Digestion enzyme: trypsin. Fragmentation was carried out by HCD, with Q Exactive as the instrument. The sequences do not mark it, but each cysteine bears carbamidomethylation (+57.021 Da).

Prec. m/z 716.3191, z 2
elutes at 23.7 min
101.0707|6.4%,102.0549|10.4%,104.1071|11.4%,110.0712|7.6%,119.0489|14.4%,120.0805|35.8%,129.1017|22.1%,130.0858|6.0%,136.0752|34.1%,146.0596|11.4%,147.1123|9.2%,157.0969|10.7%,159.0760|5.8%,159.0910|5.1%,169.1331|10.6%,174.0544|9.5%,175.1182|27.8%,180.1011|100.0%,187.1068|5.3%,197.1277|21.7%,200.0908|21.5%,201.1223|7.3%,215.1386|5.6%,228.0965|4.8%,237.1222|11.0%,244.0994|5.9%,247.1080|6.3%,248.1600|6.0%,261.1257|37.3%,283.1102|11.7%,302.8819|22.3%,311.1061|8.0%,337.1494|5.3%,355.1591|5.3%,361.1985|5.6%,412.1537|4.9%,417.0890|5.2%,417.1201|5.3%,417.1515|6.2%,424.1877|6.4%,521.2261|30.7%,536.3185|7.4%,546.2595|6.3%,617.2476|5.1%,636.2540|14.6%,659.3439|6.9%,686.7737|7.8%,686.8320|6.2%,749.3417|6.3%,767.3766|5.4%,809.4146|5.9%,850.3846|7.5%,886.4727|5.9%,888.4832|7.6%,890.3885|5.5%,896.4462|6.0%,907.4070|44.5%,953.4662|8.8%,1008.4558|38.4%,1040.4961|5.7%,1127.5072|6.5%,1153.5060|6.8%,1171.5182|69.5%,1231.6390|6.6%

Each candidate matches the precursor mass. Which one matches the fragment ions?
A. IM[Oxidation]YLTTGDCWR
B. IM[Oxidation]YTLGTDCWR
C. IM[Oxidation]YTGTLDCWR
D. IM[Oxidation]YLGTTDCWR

The answer is C.

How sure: 0.99
Annotated peaks: 136.0752 is immonium Y, 159.0910 is immonium W, 175.1182 is y1, 197.1277 is b2-CH4SO, 261.1257 is b2, 361.1985 is y2, 412.1537 is M[Oxidation]YT internal, 424.1877 is b3, 521.2261 is y3, 636.2540 is y4, 749.3417 is y5, 850.3846 is y6, 890.3885 is y7-NH3, 907.4070 is y7, 1008.4558 is y8, 1153.5060 is y9-H2O, 1171.5182 is y9